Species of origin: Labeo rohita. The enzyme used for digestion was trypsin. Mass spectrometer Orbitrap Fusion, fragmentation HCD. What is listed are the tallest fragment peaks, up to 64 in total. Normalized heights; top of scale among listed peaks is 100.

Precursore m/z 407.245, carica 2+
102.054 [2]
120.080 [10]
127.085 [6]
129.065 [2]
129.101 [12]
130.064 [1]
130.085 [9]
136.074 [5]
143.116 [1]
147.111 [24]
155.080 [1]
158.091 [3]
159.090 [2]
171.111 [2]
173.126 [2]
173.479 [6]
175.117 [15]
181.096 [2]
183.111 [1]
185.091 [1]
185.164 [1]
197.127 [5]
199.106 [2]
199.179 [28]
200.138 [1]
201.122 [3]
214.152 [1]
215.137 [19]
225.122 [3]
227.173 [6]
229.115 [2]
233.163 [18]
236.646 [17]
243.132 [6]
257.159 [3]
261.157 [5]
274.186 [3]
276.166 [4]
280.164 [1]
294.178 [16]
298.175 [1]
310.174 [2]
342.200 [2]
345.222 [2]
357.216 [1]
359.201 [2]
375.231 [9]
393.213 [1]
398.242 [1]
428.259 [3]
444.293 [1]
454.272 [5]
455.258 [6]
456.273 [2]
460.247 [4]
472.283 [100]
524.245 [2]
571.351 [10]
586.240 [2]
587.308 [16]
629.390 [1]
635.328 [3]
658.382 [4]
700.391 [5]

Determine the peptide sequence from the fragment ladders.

In neutral form, the 2+ precursor at m/z 407.245 has a mass of 812.475 Da.

We read the y series from the C-terminus, starting from water plus a proton (19.018):
y1 175.117: +156.099 = R
y2 274.186: +99.069 = V
y3 375.231: +101.045 = T
y4 472.283: +97.052 = P
y5 587.308: +115.025 = D
y6 700.391: +113.083 = L/I
How far from the last y ion to MH+? 113.09 = L/I

We read the b series from the N-terminus, starting from a proton (1.007):
b2 227.173: +226.166 = maybe L/I + L/I
b3 342.200: +115.027 = D

The peptide that matches is LLDPTVR, with a calculated mass of 812.476 Da. The ladders do not distinguish L from I.

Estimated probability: 99%
Annotated peaks:
* 158.091 = y1-NH3
* 171.111 = int. PT-CO
* 173.126 = int. TV-CO
* 175.117 = y1
* 181.096 = int. PT-H2O
* 183.111 = int. TV-H2O
* 199.106 = int. PT
* 199.179 = a2
* 201.122 = int. TV
* 227.173 = b2
* 229.115 = int. LD
* 236.646 = y4(2+)
* 257.159 = y2-NH3
* 274.186 = y2
* 280.164 = int. PTV-H2O
* 298.175 = int. PTV
* 342.200 = b3
* 375.231 = y3
* 454.272 = y4-H2O
* 455.258 = y4-NH3
* 472.283 = y4
* 587.308 = y5
* 700.391 = y6